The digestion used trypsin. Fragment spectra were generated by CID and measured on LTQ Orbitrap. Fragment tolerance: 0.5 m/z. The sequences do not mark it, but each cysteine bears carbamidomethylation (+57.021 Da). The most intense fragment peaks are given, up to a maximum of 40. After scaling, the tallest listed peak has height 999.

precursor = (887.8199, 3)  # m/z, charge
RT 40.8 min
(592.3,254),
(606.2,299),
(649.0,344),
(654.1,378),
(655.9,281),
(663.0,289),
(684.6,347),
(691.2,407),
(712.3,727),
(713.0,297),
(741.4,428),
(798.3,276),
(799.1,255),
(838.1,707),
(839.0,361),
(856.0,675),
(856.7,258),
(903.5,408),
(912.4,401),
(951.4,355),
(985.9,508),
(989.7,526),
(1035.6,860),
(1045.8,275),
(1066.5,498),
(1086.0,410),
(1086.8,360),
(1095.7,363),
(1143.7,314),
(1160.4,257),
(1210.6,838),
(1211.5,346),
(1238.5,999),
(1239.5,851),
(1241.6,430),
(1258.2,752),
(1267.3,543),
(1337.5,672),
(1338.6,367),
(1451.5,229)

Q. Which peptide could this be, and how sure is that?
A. KLTEVLGDKVQIVGDDLFVTNTEK (almost certain)

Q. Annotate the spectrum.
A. 592.3 is y5, 606.2 is b11 2+, 663.0 is b12 2+, 691.2 is y6, 712.3 is b13 2+, 741.4 is b7, 798.3 is b15 2+, 856.0 is b16 2+, 903.5 is y16 2+, 912.4 is b17 2+, 951.4 is y8, 985.9 is b18 2+, 989.7 is y18 2+, 1035.6 is b19 2+, 1045.8 is y19 2+, 1066.5 is y9, 1086.0 is b20 2+, 1095.7 is y20 2+, 1160.4 is y21 2+, 1210.6 is y22 2+, 1238.5 is y11, 1239.5 is y11 iso1, 1258.2 is b23 2+, 1267.3 is y23 2+, 1337.5 is y12, 1338.6 is y12 iso1

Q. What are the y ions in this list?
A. y5, y6, y8, y9, y11, y12, y16, y18, y19, y20, y21, y22 and y23.